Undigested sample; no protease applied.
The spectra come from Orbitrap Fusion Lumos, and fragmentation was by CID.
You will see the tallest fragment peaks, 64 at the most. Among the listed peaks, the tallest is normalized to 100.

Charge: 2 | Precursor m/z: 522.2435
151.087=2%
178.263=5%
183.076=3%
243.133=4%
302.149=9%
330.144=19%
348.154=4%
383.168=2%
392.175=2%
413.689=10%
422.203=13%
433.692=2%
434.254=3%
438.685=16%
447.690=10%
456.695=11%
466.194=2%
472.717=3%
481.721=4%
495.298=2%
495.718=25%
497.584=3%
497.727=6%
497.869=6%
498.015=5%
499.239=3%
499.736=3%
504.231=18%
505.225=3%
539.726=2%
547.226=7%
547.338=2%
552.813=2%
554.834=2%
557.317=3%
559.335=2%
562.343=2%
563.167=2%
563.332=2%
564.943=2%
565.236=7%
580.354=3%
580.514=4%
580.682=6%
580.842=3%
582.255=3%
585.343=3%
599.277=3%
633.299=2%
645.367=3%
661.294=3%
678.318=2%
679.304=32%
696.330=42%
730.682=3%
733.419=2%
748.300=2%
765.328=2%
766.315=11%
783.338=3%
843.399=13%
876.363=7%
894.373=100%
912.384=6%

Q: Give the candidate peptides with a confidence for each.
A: EAFPHDSQL - secure, 99%

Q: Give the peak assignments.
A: {"183.076": "b(2)-H2O", "243.133": "y(2)-NH3", "330.144": "b(3)-H2O", "348.154": "b(3)", "413.689": "y(7)-NH3++", "422.203": "y(7)++", "447.690": "b(8)-H2O++", "456.695": "b(8)++", "565.236": "int. PHDSQ", "582.255": "y(5)-NH3", "599.277": "y(5)", "678.318": "y(6)-H2O", "679.304": "y(6)-NH3", "696.330": "y(6)", "766.315": "b(7)-H2O", "843.399": "y(7)", "894.373": "b(8)-H2O", "912.384": "b(8)"}